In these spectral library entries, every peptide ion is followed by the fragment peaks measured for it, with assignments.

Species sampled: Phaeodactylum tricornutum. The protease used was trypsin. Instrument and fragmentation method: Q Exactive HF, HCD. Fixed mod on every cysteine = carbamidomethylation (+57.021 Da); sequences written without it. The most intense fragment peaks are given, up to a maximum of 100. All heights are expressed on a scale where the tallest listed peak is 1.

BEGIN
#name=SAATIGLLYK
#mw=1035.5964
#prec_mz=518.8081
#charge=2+
# ProductMz  Abundance  label
101.072  0.031
110.072  0.038
115.087  0.046
120.081  0.479
127.087  0.170
128.107  0.111
129.102  0.454  y1-18
130.065  0.078
130.086  0.403  y1-17
131.082  1.000  a2
136.076  0.305  imm. Y
141.103  0.035
143.118  0.103
145.097  0.044
147.113  0.614  y1
149.046  0.038
155.082  0.048
155.117  0.031
157.134  0.257
159.077  0.619  b2
159.091  0.031
167.056  0.155
167.082  0.083
169.098  0.109
171.113  0.101
172.076  0.030
173.092  0.099
173.128  0.189
175.087  0.103
175.119  0.137
185.093  0.079
185.128  0.248
187.144  0.121
190.086  0.041
195.077  0.039
197.129  0.097
201.124  0.279
209.776  0.032
212.103  0.171  b3-18
215.140  0.083
226.118  0.034
230.113  0.149  b3
235.108  0.551
235.136  0.038
235.143  0.033
238.118  0.142
239.176  0.045
246.182  0.098
256.129  0.139
258.144  0.042
260.197  0.097
263.104  0.066
272.162  0.044  int(TIG)
281.052  0.032
284.197  0.245  int(IGL)
299.061  0.438
302.191  0.046
310.176  0.293  y2
313.151  0.104  b4-18
323.207  0.036
331.156  0.030  b4
341.218  0.048
343.196  0.037  int(ATIG)
344.146  0.041
344.976  0.092
347.230  0.080
350.135  0.037
351.198  0.063
357.251  0.043
359.027  0.033
359.263  0.037
369.215  0.032
369.286  0.031
385.246  0.048  int(TIGL)
394.124  0.207
399.234  0.032
415.036  0.039
418.265  0.083
423.258  0.131  y3
438.272  0.046
479.214  0.032
480.317  0.035
493.191  0.080
507.207  0.039
515.318  0.263
531.215  0.045
536.344  0.047  y4
561.210  0.031
567.246  0.030
589.322  0.075
593.367  0.307  y5
606.273  0.038
706.451  0.159  y6
752.382  0.121
801.349  0.030
807.492  0.092  y7
829.349  0.037
851.444  0.092
878.533  0.087  y8
922.490  0.037
END
Reliability: 0.99

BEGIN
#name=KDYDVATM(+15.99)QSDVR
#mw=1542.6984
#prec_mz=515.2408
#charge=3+
# ProductMz  Abundance  label
101.071  0.116  imm. Q
102.055  0.137
110.071  0.114
115.087  0.046
116.071  0.078
119.049  0.029
120.081  0.107
127.087  0.345
128.070  0.039
129.102  0.696
130.086  0.149
136.076  0.357  imm. Y
141.102  0.093
142.086  0.110
143.118  0.040
147.113  0.191
155.081  0.130
155.117  0.066
158.092  0.105  y1-17
159.076  0.036
167.081  0.032
169.097  0.120
173.092  0.116
173.128  0.485
175.119  0.620  y1
181.060  0.040
183.113  0.082
185.091  0.032
186.123  0.076
187.108  1.000
195.077  0.037
199.071  0.043
200.139  0.031
201.086  0.125
201.123  0.280
212.102  0.092
213.086  0.032
215.103  0.252
216.099  0.041
226.117  0.046  b2-18
227.065  0.032
229.119  0.123
244.129  0.078  b2
244.165  0.167
251.102  0.074
257.158  0.062  y2-17
258.108  0.076
258.142  0.044
269.124  0.040
274.152  0.030
274.187  0.810  y2
286.144  0.030
287.134  0.038
290.147  0.087
298.140  0.197
302.180  0.038
304.160  0.135
316.151  0.076
394.123  0.104  int(DYD)
407.193  0.080  b3
419.190  0.042
427.192  0.031
444.219  0.452
450.732  0.061
476.239  0.119  y4
490.224  0.154
522.218  0.102  b4
543.290  0.184
556.278  0.149
564.787  0.075
572.312  0.115
573.306  0.033
587.275  0.116  y5-17
592.823  0.035
604.305  0.222  y5
621.292  0.148  b5
622.286  0.032
642.328  0.037
643.349  0.163
644.345  0.042
647.307  0.100
653.290  0.106
654.282  0.065
687.339  0.121  y6-64
692.322  0.035  b6
706.316  0.043
714.392  0.185
715.386  0.039
751.335  0.032  y6
775.359  0.035  b7-18
788.388  0.038  y7-64
803.391  0.044
805.382  0.081
807.359  0.030
843.430  0.075
900.455  0.297
901.440  0.113
902.456  0.032
1085.577  0.036
1111.544  0.076
END
Reliability: 0.99

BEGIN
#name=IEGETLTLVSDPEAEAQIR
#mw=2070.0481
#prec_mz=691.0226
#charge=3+
# ProductMz  Abundance  label
102.055  0.183  imm. E
110.071  0.063
110.720  0.046
112.112  0.044
120.081  0.394
123.081  0.052
129.103  0.391
130.086  0.223
136.076  0.375
136.831  0.037
138.055  0.076
147.113  0.257
169.098  0.056  int(VS-18)
171.112  0.043
175.119  0.366  y1
185.092  0.059  int(DP-28)
185.165  0.089
187.108  0.040  int(VS)
187.144  0.071
197.128  0.228
199.108  0.235  int(PE-28)
213.087  0.055  int(DP)
215.139  0.385  a2
227.103  0.306  int(PE)
239.140  0.049
243.078  0.056
243.134  0.188  b2
247.106  0.049
257.609  0.037
260.195  0.053
261.090  0.042
267.373  0.039
284.124  0.066
288.202  0.206  y2
298.140  0.061  int(PEA)
302.175  0.054
302.208  0.060
316.114  0.058  int(EGE)
326.172  0.049
386.121  0.046
411.258  0.053
416.261  0.057  y3
427.188  0.042
457.242  0.315  y8^2
466.232  0.057
487.300  0.359  y4
504.101  0.054
512.234  0.085  b5-18
595.271  0.155
613.281  0.067
616.338  0.244  y5
687.378  0.538  y6
708.357  0.080
726.364  0.195  b7-18
816.418  0.312  y7
880.471  0.073
913.474  1.000  y8
985.519  0.096
1115.530  0.170  y10
1135.573  0.051
END
Reliability: 0.99

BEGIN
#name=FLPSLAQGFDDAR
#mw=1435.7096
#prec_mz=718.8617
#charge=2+
# ProductMz  Abundance  label
110.072  0.056
117.217  0.053
120.081  0.860  imm. F
126.091  0.104
129.102  0.144
130.087  0.086
136.076  1.000
157.097  0.136
167.081  0.833
173.130  0.086
175.119  0.318  y1
183.150  0.075
185.092  0.492
211.144  0.123
233.165  0.386  a2
235.144  0.493
244.166  0.139
246.156  0.709  y2
277.084  0.082
280.167  0.396  int(LPS-18)
298.176  0.257  int(LPS)
302.182  0.131
306.953  0.070
346.180  0.112
361.183  0.069  y3
427.224  0.078
476.214  0.074  y4
512.304  0.081
540.306  0.091
604.543  0.061
611.317  0.071
631.396  0.071
680.297  0.320  y6
783.462  0.312
784.472  0.445
808.364  0.115  y7
858.521  0.094
859.520  0.149
860.524  0.283
879.394  0.466  y8
957.560  0.073
959.610  0.075
967.565  0.082
992.471  0.120  y9
1029.752  0.072
1054.585  0.116
1079.515  0.142  y10
1081.549  0.307
1176.566  0.248  y11
1177.562  0.274  y11+i
END
Reliability: 0.99

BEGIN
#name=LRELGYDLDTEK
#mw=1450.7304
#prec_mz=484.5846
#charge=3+
# ProductMz  Abundance  label
101.071  0.046
102.055  0.138  imm. E
104.053  0.130
110.071  0.056
112.087  0.035  imm. R-17
114.091  0.050
119.050  0.047
120.081  0.361
125.060  0.025
127.086  0.103  b2-17^2
128.107  0.048
129.016  0.024
129.066  0.036
129.102  0.534  y1-18
129.112  0.041  imm. R
130.066  0.027  y2-17^2
130.086  0.326  y1-17
131.081  0.031
136.076  1.000  imm. Y
140.012  0.023
141.102  0.033
143.118  0.095
147.113  0.497  y1
155.081  0.149
155.118  0.025
156.077  0.031
157.060  0.030
157.134  0.042
158.093  0.039
159.076  0.038
159.091  0.057
159.113  0.057
169.098  0.036
169.133  0.026
171.112  0.122
173.092  0.053
175.090  0.031
175.118  0.235
183.113  0.046
185.093  0.028
185.128  0.032
185.165  0.044
193.097  0.027
197.128  0.132
199.072  0.033
200.139  0.099
201.087  0.036
201.123  0.161
202.108  0.102
208.107  0.104
213.087  0.026
215.139  0.029
222.124  0.039
226.119  0.030
226.154  0.032
229.117  0.043
229.155  0.042
240.135  0.040
242.149  0.038
243.133  0.048
244.165  0.254
251.103  0.094
253.165  0.034  b2-17
258.145  0.058  y2-18
260.197  0.047
268.128  0.052
271.175  0.032
272.170  0.037
284.186  0.047
286.143  0.050
288.201  0.034
341.147  0.031
353.205  0.027
353.696  0.113
355.676  0.025
362.210  0.042
377.202  0.107  y3
393.679  0.030
399.231  0.111  b3
410.716  0.035
411.191  0.099
419.721  0.027
420.194  0.031
443.184  0.024
466.224  0.043
466.725  0.147
475.235  0.219
476.230  0.032
492.229  0.124  y4
512.319  0.027  b4
539.241  0.028
541.346  0.028  a5
569.343  0.208  b5
571.357  0.427
605.307  0.039  y5
703.329  0.038
704.406  0.038
708.282  0.041
720.346  0.054  y6
803.364  0.031
END
Reliability: 0.99

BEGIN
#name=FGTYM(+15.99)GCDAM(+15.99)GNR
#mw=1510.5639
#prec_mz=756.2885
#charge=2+
# ProductMz  Abundance  label
101.071  0.080
110.071  0.079
118.529  0.054
120.081  0.283  imm. F
129.102  1.000
136.075  0.293  imm. Y
140.629  0.049
141.102  0.042
147.113  0.083
158.093  0.084  y1-17
166.086  0.218
175.119  0.364  y1
183.076  0.063
183.112  0.042
201.087  0.061
205.063  0.050
205.097  0.104  b2
215.234  0.040
216.135  0.096
225.549  0.038
226.119  0.048
230.081  0.094
237.123  0.172
244.165  0.059
247.107  0.048
288.132  0.078  b3-18
302.199  0.098
304.132  0.161
305.288  0.047
306.144  0.047  b3
395.267  0.042
423.200  0.055
499.265  0.184
499.774  0.061
500.262  0.105
502.250  0.051
564.246  0.104  y5
575.314  0.088
615.282  0.067  y6-64
679.294  0.046  y6
696.147  0.059
725.836  0.057
750.987  0.063
751.113  0.052
814.722  0.061
832.342  0.491
839.320  0.051  y7
896.328  0.306  y8
900.476  0.103
915.369  0.180
979.371  0.097  y9-64
997.527  0.187
1094.582  0.638
END
Reliability: 0.99